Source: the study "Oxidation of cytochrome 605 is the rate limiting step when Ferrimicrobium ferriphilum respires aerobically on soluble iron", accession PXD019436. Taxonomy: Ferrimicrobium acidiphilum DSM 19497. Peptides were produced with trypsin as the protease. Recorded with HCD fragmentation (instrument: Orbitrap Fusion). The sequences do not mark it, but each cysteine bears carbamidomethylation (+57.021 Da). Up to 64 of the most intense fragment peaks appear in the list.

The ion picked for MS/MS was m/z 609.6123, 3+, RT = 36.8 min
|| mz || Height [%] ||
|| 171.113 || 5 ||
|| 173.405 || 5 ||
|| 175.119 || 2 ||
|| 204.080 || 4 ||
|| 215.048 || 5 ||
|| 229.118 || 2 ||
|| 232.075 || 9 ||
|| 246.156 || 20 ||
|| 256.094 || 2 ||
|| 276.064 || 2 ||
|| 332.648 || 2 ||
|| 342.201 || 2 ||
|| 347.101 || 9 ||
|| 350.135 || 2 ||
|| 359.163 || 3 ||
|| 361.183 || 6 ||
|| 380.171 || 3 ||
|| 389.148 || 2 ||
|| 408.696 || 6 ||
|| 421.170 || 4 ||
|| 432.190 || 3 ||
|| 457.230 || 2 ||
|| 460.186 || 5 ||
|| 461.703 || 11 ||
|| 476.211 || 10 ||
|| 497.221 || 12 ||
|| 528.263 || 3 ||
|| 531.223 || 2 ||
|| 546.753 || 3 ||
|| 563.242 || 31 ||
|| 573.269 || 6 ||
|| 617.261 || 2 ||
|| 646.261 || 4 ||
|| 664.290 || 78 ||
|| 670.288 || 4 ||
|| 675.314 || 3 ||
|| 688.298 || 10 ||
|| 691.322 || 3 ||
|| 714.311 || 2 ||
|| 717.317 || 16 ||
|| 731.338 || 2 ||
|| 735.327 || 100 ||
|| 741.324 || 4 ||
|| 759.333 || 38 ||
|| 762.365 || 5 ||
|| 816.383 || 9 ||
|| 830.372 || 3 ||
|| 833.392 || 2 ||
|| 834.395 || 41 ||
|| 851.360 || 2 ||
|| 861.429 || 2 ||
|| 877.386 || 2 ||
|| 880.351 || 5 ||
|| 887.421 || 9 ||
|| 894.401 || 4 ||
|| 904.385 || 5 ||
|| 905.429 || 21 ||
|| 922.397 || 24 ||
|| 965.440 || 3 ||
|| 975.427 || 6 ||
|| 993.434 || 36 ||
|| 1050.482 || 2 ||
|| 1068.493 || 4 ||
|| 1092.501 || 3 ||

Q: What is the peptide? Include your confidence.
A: ACDLLDAYAVATSDDAR
Certainty: firm
Competing matches: none

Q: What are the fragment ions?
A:
- internal AV, 171.113
- y1+, 175.119
- a2+, 204.080
- internal DL, 229.118
- b2+, 232.075
- y2+, 246.156
- internal CD, 276.064
- y6++, 332.648
- internal DLL, 342.201
- b3+, 347.101
- internal DAY, 350.135
- y7-H2O++, 359.163
- y3+, 361.183
- internal CDL, 389.148
- y8-H2O++, 408.696
- internal DAYA, 421.170
- a4+, 432.190
- internal DLLD, 457.230
- b4+, 460.186
- y4+, 476.211
- y5+, 563.242
- b5+, 573.269
- y6+, 664.290
- b6-H2O+, 670.288
- y13-H2O++, 675.314
- b6+, 688.298
- y7-H2O+, 717.317
- a7+, 731.338
- y7+, 735.327
- b7-H2O+, 741.324
- b7+, 759.333
- y8-H2O+, 816.383
- y8+, 834.395
- y9-H2O+, 887.421
- a8+, 894.401
- b8-H2O+, 904.385
- y9+, 905.429
- b8+, 922.397
- a9+, 965.440
- b9-H2O+, 975.427
- b9+, 993.434
- y10-H2O+, 1050.482
- y10+, 1068.493
- b10+, 1092.501